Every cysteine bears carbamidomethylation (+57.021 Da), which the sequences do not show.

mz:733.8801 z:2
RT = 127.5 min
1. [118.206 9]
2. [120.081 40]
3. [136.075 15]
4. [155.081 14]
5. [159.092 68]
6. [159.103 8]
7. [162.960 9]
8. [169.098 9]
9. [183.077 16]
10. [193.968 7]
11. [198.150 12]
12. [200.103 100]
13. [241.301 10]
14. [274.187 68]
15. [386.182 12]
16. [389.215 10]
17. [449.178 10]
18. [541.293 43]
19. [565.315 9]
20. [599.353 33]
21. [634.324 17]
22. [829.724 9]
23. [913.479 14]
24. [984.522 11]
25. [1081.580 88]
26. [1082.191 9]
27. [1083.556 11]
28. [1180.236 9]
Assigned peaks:
m/z 274.187: y2+ +VR
m/z 389.215: y3+ +N[Deamidated]
m/z 599.353: y5+ +PL
m/z 913.479: y7+ +WQ
m/z 984.522: y8+ +A
m/z 1081.580: y9+ +P
m/z 541.293: y9++
m/z 200.103: b2+ +AQ
m/z 386.182: b3+ +W
m/z 183.077: b2-NH3+
m/z 169.098: int PA
m/z 159.092: imm. W
Best match: AQWPAWQPLN[Deamidated]VR
Est. probability: 99%
Modified residues: deamidation on N10; Molecular formula: C69H99N19O17; Mass error: -0.7 ppm; Intensity explained: 70%; Cleavages seen: 7 of 11; Protein: Spondin-1 (SPON1, Q9HCB6); Location: 287-298; Taxon: Homo sapiens; Neutral mass: 1465.746 Da; Order not shown by the fragments: A1-Q2, W6-Q7, P8-L9, V11-R12

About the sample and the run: Sample origin: Homo sapiens. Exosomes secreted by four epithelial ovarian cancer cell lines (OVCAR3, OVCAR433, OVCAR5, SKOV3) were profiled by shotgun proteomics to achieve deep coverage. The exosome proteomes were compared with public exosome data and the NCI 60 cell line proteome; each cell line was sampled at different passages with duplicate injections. Experimental condition: strain: OVCAR3; material: exosomes from cell culture; health: epithelial ovarian cancer; method: Q Exactive LC-MS/MS. Digestion protease: trypsin. The method of fragmentation was HCD.